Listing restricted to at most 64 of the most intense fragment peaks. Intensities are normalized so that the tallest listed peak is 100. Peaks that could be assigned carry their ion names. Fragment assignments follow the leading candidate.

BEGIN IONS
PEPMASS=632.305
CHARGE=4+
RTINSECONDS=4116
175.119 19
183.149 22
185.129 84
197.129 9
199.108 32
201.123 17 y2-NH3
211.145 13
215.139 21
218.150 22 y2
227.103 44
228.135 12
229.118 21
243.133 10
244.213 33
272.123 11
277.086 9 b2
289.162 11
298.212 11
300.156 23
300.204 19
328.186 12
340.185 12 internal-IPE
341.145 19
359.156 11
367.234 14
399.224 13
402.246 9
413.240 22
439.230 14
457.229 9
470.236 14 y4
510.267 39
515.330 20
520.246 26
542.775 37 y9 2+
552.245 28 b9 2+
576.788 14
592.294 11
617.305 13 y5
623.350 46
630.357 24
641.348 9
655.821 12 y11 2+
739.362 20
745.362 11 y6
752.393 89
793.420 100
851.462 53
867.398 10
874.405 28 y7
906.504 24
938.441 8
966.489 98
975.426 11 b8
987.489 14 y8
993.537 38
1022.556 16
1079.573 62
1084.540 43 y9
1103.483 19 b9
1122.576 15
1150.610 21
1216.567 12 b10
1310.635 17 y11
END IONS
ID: M[Oxidation]EESVHFVQIPEPLEQFHDAK
Probability correct: 99%
Modifications: oxidation on M1
Molecular formula: C113H168N28O36S
Calculated monoisotopic mass: 2525.1897 Da
Intensity explained: 20%
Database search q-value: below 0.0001
Source protein: isoleucine--tRNA ligase (EHI_177660, C4LY19)
Residues: 785-805
Protein's organism: Entamoeba histolytica
Residues whose order the peaks leave open: M1-E2, E3-V8, P11-E12, H18-D19, A20-K21

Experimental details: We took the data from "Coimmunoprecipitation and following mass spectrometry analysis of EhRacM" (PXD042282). Species of origin: Entamoeba histolytica HM-1:IMSS. Sample details: strain: HM-1:IMSS; material: trophozoites; genotype: HA-EhRacM overexpression; treatment: DSP crosslinking; medium: BIS medium; extract: anti-HA co-immunoprecipitation eluate. Cleaved with trypsin. MS used: Orbitrap Fusion Lumos.